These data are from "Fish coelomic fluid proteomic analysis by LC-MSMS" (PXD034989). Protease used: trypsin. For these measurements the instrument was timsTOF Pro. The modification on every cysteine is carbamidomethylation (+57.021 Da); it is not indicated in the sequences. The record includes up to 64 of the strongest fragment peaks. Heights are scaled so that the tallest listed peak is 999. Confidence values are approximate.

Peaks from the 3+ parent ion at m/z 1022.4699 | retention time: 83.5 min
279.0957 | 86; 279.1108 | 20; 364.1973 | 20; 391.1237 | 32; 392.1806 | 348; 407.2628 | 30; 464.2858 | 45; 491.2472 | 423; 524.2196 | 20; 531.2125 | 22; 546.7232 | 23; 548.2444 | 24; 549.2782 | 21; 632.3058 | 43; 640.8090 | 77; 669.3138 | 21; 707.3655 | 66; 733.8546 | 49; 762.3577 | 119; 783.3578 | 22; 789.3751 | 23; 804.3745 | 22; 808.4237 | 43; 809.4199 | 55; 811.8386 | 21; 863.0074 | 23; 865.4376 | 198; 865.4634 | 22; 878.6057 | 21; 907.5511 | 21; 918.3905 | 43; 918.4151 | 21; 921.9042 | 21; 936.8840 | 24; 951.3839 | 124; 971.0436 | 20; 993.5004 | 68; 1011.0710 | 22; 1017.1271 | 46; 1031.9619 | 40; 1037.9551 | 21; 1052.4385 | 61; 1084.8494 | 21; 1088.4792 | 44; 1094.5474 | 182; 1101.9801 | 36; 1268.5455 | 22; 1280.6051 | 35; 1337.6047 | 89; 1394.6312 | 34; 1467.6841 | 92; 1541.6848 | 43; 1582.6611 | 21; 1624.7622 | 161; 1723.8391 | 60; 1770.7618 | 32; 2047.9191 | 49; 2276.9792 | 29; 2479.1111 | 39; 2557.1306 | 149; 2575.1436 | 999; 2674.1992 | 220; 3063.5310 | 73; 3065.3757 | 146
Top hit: DYIVPSNTECYVTGWGETQGTGGEGFLK
Estimated probability: 99%
Formula: C135H197N33O47S | Precursor mass error: +3.9 ppm | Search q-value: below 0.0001 | Residues the ladder does not order: D1-Y2, P5-N7, E9-Y11, G16-E17, G22-E24, F26-K28
Peak identities:
279.0957,b2+
392.1806,b3+
407.2628,y3+
464.2858,y4+
491.2472,b4+
524.2196,int(CYVT)
632.3058,y13-NH3++
640.8090,y13++
707.3655,y7+
733.8546,y14++
762.3577,y15++
789.3751,b7+
804.3745,y16-NH3++
808.4237,y8+
865.4376,y9+
993.5004,y10+
1088.4792,y20++
1094.5474,y11+
1280.6051,y13+
1337.6047,y25++
1582.6611,b14-NH3+
1624.7622,y16+
1723.8391,y17+
2276.9792,y21+
2557.1306,y24-H2O+
2575.1436,y24+
2674.1992,y25+
3065.3757,precursor+